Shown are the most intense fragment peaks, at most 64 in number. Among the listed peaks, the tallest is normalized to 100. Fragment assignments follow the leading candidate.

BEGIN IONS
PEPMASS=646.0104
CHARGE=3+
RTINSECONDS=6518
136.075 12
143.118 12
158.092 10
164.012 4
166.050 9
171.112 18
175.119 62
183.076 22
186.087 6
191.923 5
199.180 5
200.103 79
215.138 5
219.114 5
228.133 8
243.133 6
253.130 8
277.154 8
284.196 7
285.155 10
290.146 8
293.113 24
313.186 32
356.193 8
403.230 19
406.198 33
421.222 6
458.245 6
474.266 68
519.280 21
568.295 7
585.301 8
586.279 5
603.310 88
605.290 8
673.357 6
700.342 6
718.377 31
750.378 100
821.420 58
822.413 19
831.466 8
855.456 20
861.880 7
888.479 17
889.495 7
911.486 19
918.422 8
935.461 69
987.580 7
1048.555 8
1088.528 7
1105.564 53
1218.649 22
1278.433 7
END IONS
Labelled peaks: y1 +R 175.119 | y2 +D 290.146 | y3 +L 403.230 | y4 +A 474.266 | y5 +E 603.310 | y6 +F 750.378 | y7 +A 821.420 | y8 +N 935.461 | y10 +GL 1105.564 | y11 +I 1218.649 | b2 +AQ 200.103 | b3 +L 313.186 | b5 +YE 605.290 | b6 +L 718.377 | b7 +I 831.466 | b8 +G 888.479 | y1-NH3 158.092 | y5-H2O 585.301 | y5-NH3 586.279 | y10-NH3 1088.528 | b2-NH3 183.076 | b4-H2O 458.245 | int IG-CO 143.118 | int IG 171.112 | int NA 186.087 | int EL-CO 215.138 | int AF 219.114 | int LN 228.133 | int EL 243.133 | int LY 277.154 | int LIG 284.196 | int GLN 285.155 | int YE 293.113 | int GLNA 356.193 | int LYE 406.198 | int LYEL 519.280 | imm. Y 136.075
Best candidate: AQLYELIGLNAFEALDR
Assignment confidence: near certain
Modifications: none
Calculated monoisotopic mass: 1935.0102 Da
Precursor mass error: -0.4 ppm
Matched intensity: 86%
Observed mass: 1935.009 Da
Order not fixed by the main ion series: A1-Q2, Y4-E5

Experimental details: The material is from Paracoccus denitrificans SD1. Conditions of this sample: material: cells. Protein digestion was performed with trypsin. Mass spectrometer: Orbitrap Exploris 480. Fragmentation method: HCD.